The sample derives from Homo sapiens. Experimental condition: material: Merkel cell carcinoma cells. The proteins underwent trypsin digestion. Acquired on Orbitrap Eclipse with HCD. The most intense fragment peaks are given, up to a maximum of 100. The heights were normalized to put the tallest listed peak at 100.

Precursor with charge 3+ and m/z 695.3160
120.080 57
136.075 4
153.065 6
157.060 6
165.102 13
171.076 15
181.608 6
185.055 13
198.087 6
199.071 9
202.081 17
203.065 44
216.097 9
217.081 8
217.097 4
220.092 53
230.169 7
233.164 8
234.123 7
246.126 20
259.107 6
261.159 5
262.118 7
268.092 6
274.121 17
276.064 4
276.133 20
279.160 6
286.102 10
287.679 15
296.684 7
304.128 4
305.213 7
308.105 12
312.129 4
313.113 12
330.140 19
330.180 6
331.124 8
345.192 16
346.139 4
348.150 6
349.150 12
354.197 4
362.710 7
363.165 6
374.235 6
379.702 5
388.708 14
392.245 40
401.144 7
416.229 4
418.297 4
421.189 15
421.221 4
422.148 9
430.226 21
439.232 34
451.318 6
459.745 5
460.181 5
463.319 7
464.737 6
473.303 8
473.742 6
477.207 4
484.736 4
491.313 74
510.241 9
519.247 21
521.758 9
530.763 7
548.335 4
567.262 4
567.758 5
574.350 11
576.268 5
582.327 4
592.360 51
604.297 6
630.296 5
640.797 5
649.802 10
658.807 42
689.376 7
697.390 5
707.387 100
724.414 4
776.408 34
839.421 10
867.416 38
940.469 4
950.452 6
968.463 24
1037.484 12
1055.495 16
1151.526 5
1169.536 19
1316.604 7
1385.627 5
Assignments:
- 220.09: y2 +SN
- 348.15: y3 +Q
- 392.25: b1 +(tmtpro)-S
- 491.31: b2 +V
- 592.36: b3 +T
- 707.39: b4 +D
- 867.42: b5 +C(cam)
- 968.46: b6 +T
- 1055.50: b7 +S
- 1169.54: b8 +N
- 1316.60: b9 +F
- 202.08: y2-H2O
- 203.07: y2-NH3
- 330.14: y3-H2O
- 331.12: y3-NH3
- 477.21: y4-H2O
- 473.30: b2-H2O
- 574.35: b3-H2O
- 689.38: b4-H2O
- 950.45: b6-H2O
- 1037.48: b7-H2O
- 1151.53: b8-H2O
- 463.32: a2
- 839.42: a5
- 940.47: a6
- 198.09: internal QS-H2O
- 199.07: internal TD-H2O
- 216.10: internal QS
- 217.08: internal TD
- 233.16: internal LF-CO
- 234.12: internal NF-CO
- 246.13: internal C(cam)L-CO
- 261.16: internal LF
- 262.12: internal NF
- 274.12: internal C(cam)L
- 276.06: internal DC(cam)
- 276.13: internal FQ
- 308.11: internal FC(cam)
- 349.15: internal SNF
- 363.17: internal FQS
- 421.19: internal FC(cam)L
- 422.15: internal NFC(cam)
- 120.08: Imm-F
- 305.21: whole tag
Possible sequences:
1) (tmtpro)-SVTDC(cam)TSNFC(cam)LFQSN (0.99)
Mass error: -2.4 ppm
Matched intensity: 63%
Backbone bonds with an ion: 11 of 14
Protein match: Serotransferrin (TF, Q29443)
Location: 637-651
Neutral mass: 2082.926 Da
Order not shown by the fragments: C10-F12, S14-N15